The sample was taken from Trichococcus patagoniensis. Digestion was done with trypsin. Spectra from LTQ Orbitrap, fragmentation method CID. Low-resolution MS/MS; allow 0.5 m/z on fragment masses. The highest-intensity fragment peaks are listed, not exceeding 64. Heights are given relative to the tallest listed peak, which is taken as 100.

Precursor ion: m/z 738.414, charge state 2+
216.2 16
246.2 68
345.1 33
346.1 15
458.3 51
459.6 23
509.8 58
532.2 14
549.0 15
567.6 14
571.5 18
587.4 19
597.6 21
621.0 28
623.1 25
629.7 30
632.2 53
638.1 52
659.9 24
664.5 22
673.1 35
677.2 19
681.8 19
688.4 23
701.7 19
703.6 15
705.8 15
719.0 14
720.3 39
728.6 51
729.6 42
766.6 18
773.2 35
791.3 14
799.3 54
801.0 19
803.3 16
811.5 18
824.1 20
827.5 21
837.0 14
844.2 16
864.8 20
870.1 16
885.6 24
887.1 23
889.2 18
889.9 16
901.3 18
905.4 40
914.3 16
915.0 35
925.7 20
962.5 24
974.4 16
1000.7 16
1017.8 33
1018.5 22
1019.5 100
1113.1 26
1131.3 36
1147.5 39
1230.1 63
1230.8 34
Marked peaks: y2 at 246.2 | y3 at 345.1 | y4 at 458.3 | y5 at 571.5 | y11^2+ at 638.1 | b6 at 677.2 | y12^2+ at 681.8 | y7 at 799.3 | b8 at 905.4 | y8 at 962.5 | y9 at 1019.5 | b10 at 1131.3 | y10 at 1147.5 | b11 at 1230.8
Candidate peptides:
1) LSQQGYDLILVAR (0.99)
Calculated mass: 1474.8144 Da; Intensity explained: 33%; Backbone bonds with an ion: 10 of 12; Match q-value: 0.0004; Protein: Ketoacyl reductase (C8U37_11440, A0A2T5IHJ4); Position in protein: 23-35